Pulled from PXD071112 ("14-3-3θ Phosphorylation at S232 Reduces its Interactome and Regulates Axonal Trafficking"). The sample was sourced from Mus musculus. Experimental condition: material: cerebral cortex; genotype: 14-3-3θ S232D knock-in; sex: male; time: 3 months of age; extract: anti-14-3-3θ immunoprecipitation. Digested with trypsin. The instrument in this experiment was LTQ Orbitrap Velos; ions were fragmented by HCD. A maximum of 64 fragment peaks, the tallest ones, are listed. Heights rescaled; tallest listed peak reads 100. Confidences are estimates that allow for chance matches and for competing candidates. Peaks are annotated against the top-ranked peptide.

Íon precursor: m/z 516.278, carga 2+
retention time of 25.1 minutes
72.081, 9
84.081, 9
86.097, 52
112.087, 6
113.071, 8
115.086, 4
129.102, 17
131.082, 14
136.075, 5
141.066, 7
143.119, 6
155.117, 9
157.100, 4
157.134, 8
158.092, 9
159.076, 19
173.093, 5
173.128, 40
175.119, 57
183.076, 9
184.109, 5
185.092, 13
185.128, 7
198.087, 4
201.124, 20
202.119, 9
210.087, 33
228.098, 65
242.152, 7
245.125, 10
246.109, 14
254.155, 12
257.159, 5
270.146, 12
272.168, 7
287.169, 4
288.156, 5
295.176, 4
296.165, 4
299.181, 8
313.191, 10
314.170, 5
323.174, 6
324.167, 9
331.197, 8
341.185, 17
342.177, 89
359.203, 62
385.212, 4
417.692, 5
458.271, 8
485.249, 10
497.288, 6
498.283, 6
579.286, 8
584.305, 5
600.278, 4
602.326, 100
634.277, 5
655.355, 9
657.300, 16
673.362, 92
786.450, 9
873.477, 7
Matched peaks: 175.119: y1; 359.203: y3; 458.271: y4; 602.326: y6; 786.450: y8; 873.477: y9; 159.076: b2; 246.109: b3; 158.092: y1-NH3; 245.125: y2-NH3; 342.177: y3-NH3; 497.288: y5-H2O; 655.355: y7-H2O; 385.212: y8-NH3(2+); 141.066: b2-H2O; 228.098: b3-H2O; 341.185: b4-H2O; 131.082: a2; 157.134: internal-LA-CO; 173.128: internal-SL-CO; 185.092: internal-PS; 185.128: internal-LA; 201.124: internal-SL; 270.146: internal-SSL-H2O; 288.156: internal-SSL; 72.081: imm(V); 86.097: imm(L/I); 112.087: imm(R-NH3)
Sequence: ASSLASGVPSR [99%]
Calculated monoisotopic mass: 1030.5407 Da
Explained intensity: 65%
Bonds covered: 6 of 10
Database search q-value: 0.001
Precursor neutral mass: 1030.541 Da
Termini: one end was not made by the enzyme
Residues the ladder does not order: A1-S2, L4-A5, S6-G7, P9-S10